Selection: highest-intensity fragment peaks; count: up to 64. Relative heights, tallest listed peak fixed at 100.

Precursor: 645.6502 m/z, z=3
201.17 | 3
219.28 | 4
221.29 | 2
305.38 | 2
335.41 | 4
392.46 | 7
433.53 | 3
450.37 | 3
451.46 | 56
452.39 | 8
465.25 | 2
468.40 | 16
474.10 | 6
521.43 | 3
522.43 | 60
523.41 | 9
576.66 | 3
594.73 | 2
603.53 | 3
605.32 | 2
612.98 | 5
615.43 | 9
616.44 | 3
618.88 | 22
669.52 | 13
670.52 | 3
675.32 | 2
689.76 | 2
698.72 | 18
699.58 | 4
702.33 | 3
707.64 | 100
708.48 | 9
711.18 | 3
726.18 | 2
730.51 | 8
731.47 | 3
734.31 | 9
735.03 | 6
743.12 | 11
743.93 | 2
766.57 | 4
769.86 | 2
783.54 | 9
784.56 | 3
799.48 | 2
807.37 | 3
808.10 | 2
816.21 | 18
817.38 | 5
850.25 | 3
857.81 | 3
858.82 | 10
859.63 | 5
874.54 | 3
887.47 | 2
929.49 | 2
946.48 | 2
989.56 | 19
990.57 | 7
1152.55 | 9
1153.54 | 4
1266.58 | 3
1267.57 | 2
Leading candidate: (itraq8)-YFDSGDYNM(ox)AK(itraq8), very strong, 99%
Mods: an iTRAQ 8-plex tag on the N-terminus, oxidation on M9 and an iTRAQ 8-plex tag on K11 | Elemental formula: C72[13C]14H127N19[15N]2O27S | Theoretical neutral mass: 1933.9341 Da | Error: -2.8 ppm | Backbone bonds with an ion: 9 of 10 | Neutral mass: 1933.929 Da | Order not shown by the fragments: S4-G5
Ion assignments:
b9 2+ 707.64
y2 522.43
y1 451.46
b6 989.56
b1 468.40
y3 669.52
b10 2+ 743.12
y2 iso1 523.41
y10 2+ or b10-H2O 2+ 734.31
y4 783.54
b7 1152.55
b2 615.43
b3 730.51
y1 iso1 452.39
b6 iso1 990.57
y4 2+ 392.46
y5 2+ 474.10
b7 iso1 1153.54
y4-NH3 766.57
y3 2+ 335.41
b8 1266.58
y8 2+ 603.53
b3 iso1 731.47
b5 874.54
y4 iso1 784.56
b2 iso1 616.44
y3 iso1 670.52
b4-H2O 799.48
b8 iso1 1267.57

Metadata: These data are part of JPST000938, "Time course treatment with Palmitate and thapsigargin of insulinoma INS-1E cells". Species of origin: Rattus rattus. The sample: material: INS-1E insulinoma cells; strain: INS-1E. enzyme=trypsin. The peptide ions were fragmented by CID; the mass spectrometer was LTQ Orbitrap Velos. Fragment m/z values are accurate only to about 0.5.